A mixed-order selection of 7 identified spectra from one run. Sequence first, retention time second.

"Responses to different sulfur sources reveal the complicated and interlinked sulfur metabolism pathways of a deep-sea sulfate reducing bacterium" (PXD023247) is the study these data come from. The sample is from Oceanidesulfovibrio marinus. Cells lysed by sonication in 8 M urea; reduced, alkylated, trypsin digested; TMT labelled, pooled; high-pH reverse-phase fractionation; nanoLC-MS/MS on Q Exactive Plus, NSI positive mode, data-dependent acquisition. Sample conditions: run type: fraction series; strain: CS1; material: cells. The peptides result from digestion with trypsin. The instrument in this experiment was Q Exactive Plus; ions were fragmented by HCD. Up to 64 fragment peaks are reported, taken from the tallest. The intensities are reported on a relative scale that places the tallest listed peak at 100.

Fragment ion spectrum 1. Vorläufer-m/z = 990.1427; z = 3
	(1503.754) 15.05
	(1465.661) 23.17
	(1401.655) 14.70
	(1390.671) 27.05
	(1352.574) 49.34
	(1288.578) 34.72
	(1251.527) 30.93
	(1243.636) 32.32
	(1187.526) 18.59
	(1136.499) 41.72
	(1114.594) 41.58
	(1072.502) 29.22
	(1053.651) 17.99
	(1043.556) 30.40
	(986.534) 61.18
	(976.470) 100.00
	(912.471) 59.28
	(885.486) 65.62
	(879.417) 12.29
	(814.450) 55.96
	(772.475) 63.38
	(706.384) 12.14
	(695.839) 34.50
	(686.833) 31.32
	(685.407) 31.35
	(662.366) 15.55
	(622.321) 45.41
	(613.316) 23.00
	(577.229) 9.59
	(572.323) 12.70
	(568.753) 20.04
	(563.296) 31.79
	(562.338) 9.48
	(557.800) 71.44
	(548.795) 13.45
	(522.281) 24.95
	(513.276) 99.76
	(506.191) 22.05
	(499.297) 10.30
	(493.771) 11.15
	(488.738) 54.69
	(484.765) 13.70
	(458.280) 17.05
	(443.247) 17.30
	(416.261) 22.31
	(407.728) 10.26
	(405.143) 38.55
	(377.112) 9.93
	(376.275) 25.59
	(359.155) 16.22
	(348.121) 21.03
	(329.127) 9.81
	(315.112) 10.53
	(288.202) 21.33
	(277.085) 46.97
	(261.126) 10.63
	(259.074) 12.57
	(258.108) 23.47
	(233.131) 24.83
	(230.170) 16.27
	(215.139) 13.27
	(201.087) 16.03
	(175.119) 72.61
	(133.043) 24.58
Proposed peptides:
* [TMT6plex]-LDNIEATGAEM[Oxidation]IITDC[Carbamidomethyl]PGC[Carbamidomethyl]VM[Oxidation]QIR (almost certain, 99%)
Identified fragments:
  133.04 imm C(cam)
  175.12 y1
  201.09 int(EA)
  215.14 int(IT)
  230.17 cleaved tag
  233.13 int(M[Oxidation]I-CO)
  258.11 int(GAE)
  259.07 int(EM[Oxidation]-H2O)
  261.13 int(M[Oxidation]I)
  277.09 int(EM[Oxidation])
  288.20 y2
  315.11 int(C[Carbamidomethyl]PG)
  348.12 int(AEM[Oxidation])
  359.16 int(EATG)
  377.11 int(TDC[Carbamidomethyl])
  405.14 int(GAEM[Oxidation])
  416.26 y3
  443.25 int(IITD)
  458.28 b2
  488.74 y8++
  499.30 y4-CH4SO
  563.30 y4
  568.75 y9++
  572.32 b3
  662.37 y5
  685.41 b4
  814.45 b5
  879.42 y7
  885.49 b6
  912.47 y8-CH4SO
  976.47 y8
  986.53 b7
  1043.56 b8
  1072.50 y9-CH4SO
  1114.59 b9
  1136.50 y9
  1187.53 y10-CH4SO
  1243.64 b10
  1251.53 y10
  1288.58 y11-CH4SO
  1352.57 y11
  1390.67 b11
  1401.66 y12-CH4SO
  1465.66 y12
  1503.75 b12
Recorded at 45.3 min

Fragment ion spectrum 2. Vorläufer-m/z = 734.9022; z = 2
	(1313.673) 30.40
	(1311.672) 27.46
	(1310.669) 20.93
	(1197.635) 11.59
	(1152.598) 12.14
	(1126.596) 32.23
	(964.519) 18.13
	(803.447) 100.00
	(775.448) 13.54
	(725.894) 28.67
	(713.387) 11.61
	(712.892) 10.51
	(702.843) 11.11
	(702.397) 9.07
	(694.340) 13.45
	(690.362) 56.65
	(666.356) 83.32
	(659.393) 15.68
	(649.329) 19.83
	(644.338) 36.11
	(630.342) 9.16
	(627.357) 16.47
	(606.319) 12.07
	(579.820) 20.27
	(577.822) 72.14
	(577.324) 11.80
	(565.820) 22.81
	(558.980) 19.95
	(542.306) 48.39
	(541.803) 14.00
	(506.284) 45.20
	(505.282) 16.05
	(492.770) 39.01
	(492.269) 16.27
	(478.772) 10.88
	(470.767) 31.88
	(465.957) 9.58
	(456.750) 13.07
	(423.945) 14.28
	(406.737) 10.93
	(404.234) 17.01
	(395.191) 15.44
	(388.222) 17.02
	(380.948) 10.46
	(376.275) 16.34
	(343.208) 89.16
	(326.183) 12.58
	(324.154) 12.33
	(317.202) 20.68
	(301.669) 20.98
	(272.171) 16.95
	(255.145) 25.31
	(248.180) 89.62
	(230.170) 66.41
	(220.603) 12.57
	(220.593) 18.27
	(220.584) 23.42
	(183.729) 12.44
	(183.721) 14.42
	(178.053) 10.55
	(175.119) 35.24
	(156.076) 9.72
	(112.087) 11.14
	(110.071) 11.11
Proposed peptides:
* [TMT6plex]-SSTGQLPPEAPR (almost certain, 99%)
Identified fragments:
  112.09 imm R-NH3
  175.12 y1
  230.17 cleaved tag
  255.15 y2-NH3
  272.17 y2
  317.20 b1
  324.15 int(PPE)
  326.18 y3-NH3
  343.21 y3
  395.19 int(PPEA)
  404.23 b2
  505.28 b3
  649.33 y6-NH3
  666.36 y6
  690.36 b5
  725.89 parent-H2O++
  775.45 a6
  803.45 b6
  964.52 y9
  1126.60 b9
  1152.60 y11
  1197.64 b10
Recorded at 19.3 min

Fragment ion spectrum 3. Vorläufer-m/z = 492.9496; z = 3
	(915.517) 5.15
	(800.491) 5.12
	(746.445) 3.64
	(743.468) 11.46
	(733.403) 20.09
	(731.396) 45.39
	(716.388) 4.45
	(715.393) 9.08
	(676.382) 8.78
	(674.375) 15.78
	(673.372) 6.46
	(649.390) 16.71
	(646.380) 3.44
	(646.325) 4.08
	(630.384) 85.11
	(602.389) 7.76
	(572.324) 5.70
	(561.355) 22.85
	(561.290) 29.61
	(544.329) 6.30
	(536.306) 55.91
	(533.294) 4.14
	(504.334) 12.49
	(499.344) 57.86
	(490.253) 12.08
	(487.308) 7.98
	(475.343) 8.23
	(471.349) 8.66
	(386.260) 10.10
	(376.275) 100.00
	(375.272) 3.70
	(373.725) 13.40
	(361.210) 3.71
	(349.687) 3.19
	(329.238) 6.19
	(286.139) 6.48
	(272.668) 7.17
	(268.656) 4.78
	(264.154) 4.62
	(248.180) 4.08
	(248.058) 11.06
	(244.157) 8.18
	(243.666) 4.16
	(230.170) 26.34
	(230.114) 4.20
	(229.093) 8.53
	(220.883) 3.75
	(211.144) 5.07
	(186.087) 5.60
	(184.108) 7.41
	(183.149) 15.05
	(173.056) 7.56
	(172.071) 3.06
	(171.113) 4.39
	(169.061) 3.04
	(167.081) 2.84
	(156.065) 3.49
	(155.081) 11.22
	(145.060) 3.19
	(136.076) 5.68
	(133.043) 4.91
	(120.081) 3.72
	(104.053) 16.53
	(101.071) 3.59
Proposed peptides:
* [TMT6plex]-MEALGPLC[Carbamidomethyl]K[TMT6plex] (almost certain, 99%)
Identified fragments:
  104.05 imm M
  133.04 imm C(cam)
  230.17 cleaved tag
  268.66 y2++
  361.21 b1
  373.73 y4++
  376.28 y1
  490.25 b2
  533.29 a3
  536.31 y2
  561.29 b3
  646.38 a4
  649.39 y3
  674.38 b4
  731.40 b5
  746.45 y4
Recorded at 39.9 min

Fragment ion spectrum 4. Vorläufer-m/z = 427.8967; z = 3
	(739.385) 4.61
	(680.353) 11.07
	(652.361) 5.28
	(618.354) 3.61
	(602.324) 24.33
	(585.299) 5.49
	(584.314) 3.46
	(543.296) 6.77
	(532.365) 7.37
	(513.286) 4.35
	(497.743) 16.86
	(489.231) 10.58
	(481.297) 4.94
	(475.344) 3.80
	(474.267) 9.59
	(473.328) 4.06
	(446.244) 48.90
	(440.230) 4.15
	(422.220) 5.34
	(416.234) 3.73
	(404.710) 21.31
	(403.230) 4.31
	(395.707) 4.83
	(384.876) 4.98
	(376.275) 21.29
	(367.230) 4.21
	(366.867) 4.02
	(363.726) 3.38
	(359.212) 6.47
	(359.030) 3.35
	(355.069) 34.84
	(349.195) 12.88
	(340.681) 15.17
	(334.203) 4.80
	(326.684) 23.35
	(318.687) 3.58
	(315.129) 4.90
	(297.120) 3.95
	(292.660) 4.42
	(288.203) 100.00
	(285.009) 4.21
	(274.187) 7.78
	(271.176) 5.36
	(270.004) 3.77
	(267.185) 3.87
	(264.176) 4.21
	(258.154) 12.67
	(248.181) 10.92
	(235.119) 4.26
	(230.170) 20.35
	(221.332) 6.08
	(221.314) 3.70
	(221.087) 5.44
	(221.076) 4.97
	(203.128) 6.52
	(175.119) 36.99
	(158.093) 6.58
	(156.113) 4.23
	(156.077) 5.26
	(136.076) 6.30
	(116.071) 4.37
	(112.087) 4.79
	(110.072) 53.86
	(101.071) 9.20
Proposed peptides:
* [TMT6plex]-ESPHQADIR (almost certain, 99%)
Identified fragments:
  101.07 imm Q
  110.07 imm H
  112.09 imm R-NH3
  158.09 y1-NH3
  175.12 y1
  230.17 cleaved tag
  235.12 int(PH)
  271.18 y2-NH3
  288.20 y2
  292.66 y5-H2O++
  315.13 int(QAD)
  340.68 b4++
  359.21 b1
  395.71 b5-H2O++
  403.23 y3
  404.71 b5++
  422.22 parent-NH3+++
  440.23 b6++
  446.24 b2
  474.27 y4
  489.23 b7-NH3++
  497.74 b7++
  543.30 b3
  584.31 y5-H2O
  585.30 y5-NH3
  602.32 y5
  652.36 a4
  680.35 b4
  739.39 y6
Recorded at 8.0 min

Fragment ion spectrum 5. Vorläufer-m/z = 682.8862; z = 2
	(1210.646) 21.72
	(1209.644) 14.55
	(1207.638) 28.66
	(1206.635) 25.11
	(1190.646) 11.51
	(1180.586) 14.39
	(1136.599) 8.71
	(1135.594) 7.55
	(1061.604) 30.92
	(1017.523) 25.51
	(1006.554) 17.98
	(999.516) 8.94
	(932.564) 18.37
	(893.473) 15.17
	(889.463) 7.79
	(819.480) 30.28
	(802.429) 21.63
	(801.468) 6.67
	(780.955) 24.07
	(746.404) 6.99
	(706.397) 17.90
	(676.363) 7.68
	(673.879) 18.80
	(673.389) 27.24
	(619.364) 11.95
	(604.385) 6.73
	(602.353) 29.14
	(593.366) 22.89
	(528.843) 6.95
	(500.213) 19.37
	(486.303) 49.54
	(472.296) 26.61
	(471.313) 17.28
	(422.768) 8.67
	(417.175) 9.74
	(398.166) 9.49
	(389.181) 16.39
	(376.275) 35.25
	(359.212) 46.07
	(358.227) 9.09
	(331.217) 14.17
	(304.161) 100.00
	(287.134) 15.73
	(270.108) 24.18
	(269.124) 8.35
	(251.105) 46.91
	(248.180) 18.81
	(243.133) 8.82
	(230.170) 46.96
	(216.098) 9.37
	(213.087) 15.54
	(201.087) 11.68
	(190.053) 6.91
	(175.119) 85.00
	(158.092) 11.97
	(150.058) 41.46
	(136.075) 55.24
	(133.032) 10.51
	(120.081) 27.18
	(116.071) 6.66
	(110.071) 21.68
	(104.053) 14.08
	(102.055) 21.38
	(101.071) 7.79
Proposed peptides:
* [TMT6plex]-EIFSLLEER (almost certain, 99%)
Identified fragments:
  102.06 imm E
  120.08 imm F
  158.09 y1-NH3
  175.12 y1
  230.17 cleaved tag
  287.13 y2-NH3
  304.16 y2
  331.22 a1
  359.21 b1
  472.30 b2
  619.36 b3
  673.88 parent-H2O++
  706.40 b4
  746.40 y6
  801.47 b5-H2O
  819.48 b5
  893.47 y7
  932.56 b6
  1006.55 y8
  1061.60 b7
  1190.65 b8
Recorded at 51.5 min

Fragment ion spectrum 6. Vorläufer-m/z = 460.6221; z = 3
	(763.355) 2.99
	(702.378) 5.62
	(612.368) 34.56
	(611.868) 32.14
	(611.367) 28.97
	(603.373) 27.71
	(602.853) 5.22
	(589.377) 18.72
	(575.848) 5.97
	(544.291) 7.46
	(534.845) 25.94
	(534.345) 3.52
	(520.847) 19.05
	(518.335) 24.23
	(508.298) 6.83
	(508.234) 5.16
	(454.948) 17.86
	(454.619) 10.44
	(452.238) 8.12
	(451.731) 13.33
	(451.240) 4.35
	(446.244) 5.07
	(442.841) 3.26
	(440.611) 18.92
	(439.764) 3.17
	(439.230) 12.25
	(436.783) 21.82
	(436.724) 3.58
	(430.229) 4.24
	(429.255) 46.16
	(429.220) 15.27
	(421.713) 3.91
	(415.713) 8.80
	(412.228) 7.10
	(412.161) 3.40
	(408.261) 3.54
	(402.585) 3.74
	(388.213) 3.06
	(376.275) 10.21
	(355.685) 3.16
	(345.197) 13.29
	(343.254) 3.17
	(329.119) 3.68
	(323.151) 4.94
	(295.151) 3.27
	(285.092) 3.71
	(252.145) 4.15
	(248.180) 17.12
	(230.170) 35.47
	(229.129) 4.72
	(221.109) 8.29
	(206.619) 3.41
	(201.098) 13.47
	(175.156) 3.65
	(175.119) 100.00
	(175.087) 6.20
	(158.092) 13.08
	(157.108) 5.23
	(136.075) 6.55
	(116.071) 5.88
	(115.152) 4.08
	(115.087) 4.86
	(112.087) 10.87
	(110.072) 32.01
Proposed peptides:
* [TMT6plex]-DGLK[TMT6plex]PVHR (highly likely, 90%)
Identified fragments:
  110.07 imm H
  112.09 imm R-NH3
  157.11 y1-H2O
  158.09 y1-NH3
  175.12 y1
  230.17 cleaved tag
  295.15 y2-NH3
  345.20 b1
  436.78 b4++
  454.62 parent-H2O+++
  454.95 parent-NH3+++
  508.30 y4
  518.34 y7++
  534.85 b6++
  603.37 b7++
Recorded at 13.4 min

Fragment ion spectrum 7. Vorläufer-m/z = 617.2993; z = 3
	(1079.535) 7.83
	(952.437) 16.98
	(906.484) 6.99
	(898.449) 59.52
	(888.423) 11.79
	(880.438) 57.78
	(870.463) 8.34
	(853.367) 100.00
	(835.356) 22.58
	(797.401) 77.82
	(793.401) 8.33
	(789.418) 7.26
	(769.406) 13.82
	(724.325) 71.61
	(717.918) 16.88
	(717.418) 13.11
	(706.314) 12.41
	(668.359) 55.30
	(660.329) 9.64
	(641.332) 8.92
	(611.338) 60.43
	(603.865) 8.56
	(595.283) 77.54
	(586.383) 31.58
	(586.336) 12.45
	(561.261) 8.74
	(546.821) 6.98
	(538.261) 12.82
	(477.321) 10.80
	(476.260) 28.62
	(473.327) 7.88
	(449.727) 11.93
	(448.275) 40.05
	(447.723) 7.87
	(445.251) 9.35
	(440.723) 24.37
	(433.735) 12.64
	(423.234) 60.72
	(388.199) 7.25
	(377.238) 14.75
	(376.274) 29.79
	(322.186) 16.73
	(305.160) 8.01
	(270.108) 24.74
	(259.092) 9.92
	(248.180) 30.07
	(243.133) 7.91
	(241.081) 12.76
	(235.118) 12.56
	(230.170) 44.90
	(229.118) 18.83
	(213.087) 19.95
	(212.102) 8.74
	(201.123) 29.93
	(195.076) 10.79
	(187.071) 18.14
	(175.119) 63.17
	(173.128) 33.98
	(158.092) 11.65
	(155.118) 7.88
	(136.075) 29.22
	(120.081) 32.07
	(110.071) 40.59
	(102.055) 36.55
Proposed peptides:
* [TMT6plex]-FAYGETVEEGDTFR (almost certain, 99%)
Identified fragments:
  102.06 imm E
  120.08 imm F
  136.08 imm Y
  158.09 y1-NH3
  173.13 int(TV-CO)
  175.12 y1
  187.07 int(GE)
  201.12 int(TV)
  229.12 int(VE)
  230.17 cleaved tag
  241.08 int(EE-H2O)
  259.09 int(EE)
  305.16 y2-NH3
  322.19 y2
  377.24 b1
  423.23 y3
  448.28 b2
  538.26 y4
  595.28 y5
  611.34 b3
  668.36 b4
  706.31 y6-H2O
  724.33 y6
  769.41 a5
  797.40 b5
  835.36 y7-H2O
  853.37 y7
  880.44 b6-H2O
  898.45 b6
  952.44 y8
Recorded at 35.7 min